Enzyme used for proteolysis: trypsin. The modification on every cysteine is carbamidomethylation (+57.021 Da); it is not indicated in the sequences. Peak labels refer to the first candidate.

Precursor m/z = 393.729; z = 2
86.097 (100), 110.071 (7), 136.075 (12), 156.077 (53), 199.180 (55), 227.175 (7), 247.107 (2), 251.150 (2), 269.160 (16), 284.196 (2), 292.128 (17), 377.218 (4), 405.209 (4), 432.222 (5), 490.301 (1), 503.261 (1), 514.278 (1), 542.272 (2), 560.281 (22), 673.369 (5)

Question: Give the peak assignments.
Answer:
  156.077 y1
  269.160 y2
  432.222 y3
  503.261 y4
  560.281 y5
  673.369 y6
  227.175 b2
  284.196 b3
  251.150 y2-H2O
  199.180 a2
  292.128 int GAY
  405.209 int LGAY
  86.097 imm(L/I)
  110.071 imm(H)
  136.075 imm(Y)

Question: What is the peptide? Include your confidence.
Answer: LLGAYLH [high]

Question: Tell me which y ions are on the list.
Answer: y1, y2, y3, y4, y5 and y6.